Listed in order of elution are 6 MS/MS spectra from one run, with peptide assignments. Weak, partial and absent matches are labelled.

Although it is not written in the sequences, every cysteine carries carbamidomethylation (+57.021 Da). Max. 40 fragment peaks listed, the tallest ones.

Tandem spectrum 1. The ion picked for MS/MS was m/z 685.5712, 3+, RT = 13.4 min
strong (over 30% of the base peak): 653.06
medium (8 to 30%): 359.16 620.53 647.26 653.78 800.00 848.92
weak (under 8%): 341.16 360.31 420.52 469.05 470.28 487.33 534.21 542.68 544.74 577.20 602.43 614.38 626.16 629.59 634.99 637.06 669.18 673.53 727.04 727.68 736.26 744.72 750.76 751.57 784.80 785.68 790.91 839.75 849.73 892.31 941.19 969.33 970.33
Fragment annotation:
| m/z | ion |
|---|---|
| 653.06 | parent-H3PO4+++ |
| 800.00 | b14-H3PO4++ |
| 359.16 | y3 |
| 848.92 | b14++ |
| 634.99 | b11-H3PO4++ |
| 602.43 | y5 |
| 784.80 | b13++ |
| 577.20 | b10-H3PO4++ |
| 542.68 | b9++ |
| 487.33 | y4 |
| 360.31 | y3 isotope |
| 470.28 | y4-NH3 |
| 969.33 | b8 |
Best match: SGRQES(+79.97)DEDS(+79.97)DSDQPSR
Confidence: 0.50
Other candidates: S(+79.97)GRQESDEDS(+79.97)DSDQPSR [0.45]
Localization is not certain.
Protein: RNA polymerase-associated protein CTR9 homolog (Ctr9, Q62018) | Position in protein: 1074-1090

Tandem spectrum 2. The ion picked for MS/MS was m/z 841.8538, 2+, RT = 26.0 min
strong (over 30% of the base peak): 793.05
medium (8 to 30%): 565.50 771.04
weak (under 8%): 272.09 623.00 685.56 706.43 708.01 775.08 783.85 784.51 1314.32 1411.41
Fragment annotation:
| m/z | ion |
|---|---|
| 793.05 | parent-H3PO4++ |
| 771.04 | b8-H3PO4 |
| 565.50 | y9++ |
Best match: LGTS(+79.97)DGEEERQEPR
Confidence: 0.70
Other candidates: LGT(+79.97)SDGEEERQEPR [0.25]
Localization is not certain.
Protein: tRNA methyltransferase 10 homolog A (Trmt10a, Q8C1Z8) | Position in protein: 19-32

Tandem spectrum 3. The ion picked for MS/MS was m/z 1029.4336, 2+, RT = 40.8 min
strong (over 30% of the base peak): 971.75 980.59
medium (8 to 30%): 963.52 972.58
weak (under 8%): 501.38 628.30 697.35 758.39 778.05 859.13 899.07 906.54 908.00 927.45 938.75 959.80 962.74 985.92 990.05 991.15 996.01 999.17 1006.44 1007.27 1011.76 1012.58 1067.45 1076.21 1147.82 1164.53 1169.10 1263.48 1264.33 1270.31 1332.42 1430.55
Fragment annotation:
| m/z | ion |
|---|---|
| 980.59 | parent-H3PO4++ |
| 963.52 | y14-H2O++ |
| 859.13 | y13-H3PO4++ |
| 908.00 | y13++ |
| 628.30 | b5 |
| 1263.48 | y9 |
| 501.38 | y3 |
| 758.39 | y5 |
| 697.35 | b6-H3PO4 |
| 927.45 | b8-H3PO4 |
Best match: NELRDS(+79.97)TEQFQEYYR
Confidence: 0.95
Theoretical neutral mass: 2056.8528 Da | Share of listed intensity explained: 57% | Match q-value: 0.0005 | Protein: WD repeat-containing protein 47 (Wdr47, Q8CGF6) | Position in protein: 418-432 | Order not fixed by the main ion series: N1-E2, L3-D5, T7-F10, Q11-E12, Y13-R15

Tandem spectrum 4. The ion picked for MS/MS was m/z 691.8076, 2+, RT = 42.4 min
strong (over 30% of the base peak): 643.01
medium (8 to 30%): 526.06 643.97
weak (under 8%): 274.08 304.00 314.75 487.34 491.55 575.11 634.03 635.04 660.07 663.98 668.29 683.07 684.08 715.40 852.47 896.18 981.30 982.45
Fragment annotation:
| m/z | ion |
|---|---|
| 643.01 | parent-H3PO4++ |
| 526.06 | y9-H3PO4++ |
| 575.11 | y9++ |
| 668.29 | b5 |
| 487.34 | y4 |
| 981.30 | y8 |
| 715.40 | y6 |
| 304.00 | b3-H3PO4 |
Best match: SFS(+79.97)EHDLAQLR
Confidence: 0.80
Other candidates: S(+79.97)FSEHDLAQLR [0.15]
Localization is not certain.
Protein: Protein spire homolog 2 (Spire2, Q8K1S6) | Position in protein: 443-453

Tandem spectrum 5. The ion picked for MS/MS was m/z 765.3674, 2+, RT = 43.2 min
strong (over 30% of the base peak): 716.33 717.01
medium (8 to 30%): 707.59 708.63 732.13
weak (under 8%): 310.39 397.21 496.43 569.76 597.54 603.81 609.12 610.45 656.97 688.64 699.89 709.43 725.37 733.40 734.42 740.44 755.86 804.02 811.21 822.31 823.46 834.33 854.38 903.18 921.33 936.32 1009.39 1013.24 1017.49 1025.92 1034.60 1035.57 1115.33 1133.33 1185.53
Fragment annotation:
| m/z | ion |
|---|---|
| 716.33 | parent-H3PO4++ |
| 397.21 | y3 |
| 921.33 | b8 |
| 1133.33 | b10 |
| 1035.57 | b10-H3PO4 |
| 1009.39 | y9 |
| 1115.33 | b10-H2O |
| 823.46 | b8-H3PO4 |
| 822.31 | b7 |
| 603.81 | y11-H3PO4++ |
| 936.32 | b9-H3PO4 |
Best match: (-17.03)-QNS(+79.97)KDSVVLVSYK
Confidence: 0.90
Other candidates: (-17.03)-QNSKDS(+79.97)VVLVSYK [0.10]
Localization is not certain.
Theoretical neutral mass: 1528.7174 Da | Share of listed intensity explained: 51% | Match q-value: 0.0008 | Protein: Protein FAM135A (Fam135a, Q6NS59) | Position in protein: 512-524 | Order not fixed by the main ion series: Q1-K4, D5-V7, L9-V10, S11-K13

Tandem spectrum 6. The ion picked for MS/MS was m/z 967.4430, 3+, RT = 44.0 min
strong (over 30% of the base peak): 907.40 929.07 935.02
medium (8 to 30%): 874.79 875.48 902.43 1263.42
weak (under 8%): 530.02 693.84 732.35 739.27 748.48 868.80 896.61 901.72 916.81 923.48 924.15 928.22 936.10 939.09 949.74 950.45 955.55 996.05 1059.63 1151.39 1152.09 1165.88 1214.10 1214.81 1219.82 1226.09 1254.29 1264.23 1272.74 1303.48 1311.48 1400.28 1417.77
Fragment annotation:
| m/z | ion |
|---|---|
| 935.02 | parent-H3PO4+++ |
| 907.40 | y26+++ |
| 902.43 | b9-H3PO4 |
| 1263.42 | y24++ |
| 1151.39 | y22++ |
| 693.84 | y13++ |
| 1214.10 | y24-H3PO4++ |
Best match: T(+79.97)PPGS(+79.97)PSSELSAEDQKAALNATDAVKR
Confidence: 0.55
Other candidates: T(+79.97)PPGSPSSELS(+79.97)AEDQKAALNATDAVKR [0.05]; T(+79.97)PPGSPSS(+79.97)ELSAEDQKAALNATDAVKR [0.05]; something unlisted [0.35]
Localization is not certain.

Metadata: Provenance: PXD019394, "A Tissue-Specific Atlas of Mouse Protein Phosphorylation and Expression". The sample comes from Mus musculus. Part of a tissue atlas of mouse protein expression and phosphorylation across nine tissues. These runs hold brain protein expression profiled by GeLC-MS, with 12 gel slices, and testis phosphoproteome profiled by SCX fractionation and IMAC enrichment, with 12 fractions each injected twice. Conditions of this sample: run type: fraction series; material: testis; extract: phosphopeptides, SCX-IMAC enrichment; fraction: 8. The protease used was trypsin. Acquisition: CID on LTQ Orbitrap. MS2 resolution: low (0.5 m/z tolerance).